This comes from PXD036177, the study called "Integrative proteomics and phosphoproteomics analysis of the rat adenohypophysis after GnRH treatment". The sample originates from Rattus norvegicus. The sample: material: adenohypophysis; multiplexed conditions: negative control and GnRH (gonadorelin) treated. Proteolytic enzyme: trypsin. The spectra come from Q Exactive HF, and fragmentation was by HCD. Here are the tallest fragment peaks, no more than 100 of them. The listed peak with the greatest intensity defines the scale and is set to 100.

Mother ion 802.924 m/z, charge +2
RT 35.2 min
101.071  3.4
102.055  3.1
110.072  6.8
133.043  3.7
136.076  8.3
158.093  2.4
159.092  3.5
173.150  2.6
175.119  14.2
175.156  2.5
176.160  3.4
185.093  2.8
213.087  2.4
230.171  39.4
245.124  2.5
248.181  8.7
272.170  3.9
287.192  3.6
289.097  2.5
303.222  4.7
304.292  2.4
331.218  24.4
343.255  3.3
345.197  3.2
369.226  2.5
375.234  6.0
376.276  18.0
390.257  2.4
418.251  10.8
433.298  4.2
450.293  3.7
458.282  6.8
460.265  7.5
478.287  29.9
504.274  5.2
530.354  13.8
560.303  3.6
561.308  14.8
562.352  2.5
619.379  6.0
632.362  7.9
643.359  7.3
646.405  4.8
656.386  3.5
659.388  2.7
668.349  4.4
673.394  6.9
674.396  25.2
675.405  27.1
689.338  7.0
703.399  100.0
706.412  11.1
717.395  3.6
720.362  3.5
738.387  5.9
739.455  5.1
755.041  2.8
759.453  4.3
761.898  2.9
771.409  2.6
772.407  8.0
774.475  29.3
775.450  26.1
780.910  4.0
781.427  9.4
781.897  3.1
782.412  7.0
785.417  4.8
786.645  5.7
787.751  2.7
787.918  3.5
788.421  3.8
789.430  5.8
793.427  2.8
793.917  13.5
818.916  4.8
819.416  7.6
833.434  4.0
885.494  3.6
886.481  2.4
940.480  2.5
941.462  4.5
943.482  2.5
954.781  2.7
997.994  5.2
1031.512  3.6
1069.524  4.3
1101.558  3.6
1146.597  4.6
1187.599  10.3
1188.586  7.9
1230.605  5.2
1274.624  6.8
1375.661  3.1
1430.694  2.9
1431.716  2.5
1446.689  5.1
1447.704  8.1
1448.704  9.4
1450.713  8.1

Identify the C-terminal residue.
Arginine, R.

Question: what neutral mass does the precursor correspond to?
That works out to 1603.833 Da: (m/z − 1.00728) × 2.

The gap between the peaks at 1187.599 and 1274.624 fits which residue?
Observed difference: 87.025. Matching residue: serine (S). Residue mass: 87.032.

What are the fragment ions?
y1 +R (175.119), y3 +LS (375.234), y4 +E (504.274), y6 +SE (720.362), y7 +L (833.434), y10 +PQE (1187.599), y11 +S (1274.624), b1 +(tmt)-T (331.218), b2 +S (418.251), b4 +PQ (643.359), b5 +E (772.407), b6 +L (885.494), b8 +SE (1101.558), b9 +E (1230.605), b11 +LS (1430.694), y1-NH3 (158.093), y2-NH3 (245.124), a1 (303.222), a2 (390.257), p-H2O++ (793.917), imm(Q) (101.071), imm(E) (102.055), tag ion (230.171)

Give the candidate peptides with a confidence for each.
#1 (tmt)-TSPQELSEELSR	99%

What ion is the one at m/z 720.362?
You are looking at y6 at m/z 720.362, which corresponds to the last 6 residues (SEELSR), charge 1+.

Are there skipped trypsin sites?
None.

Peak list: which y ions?
y1, y3, y4, y6, y7, y10 and y11.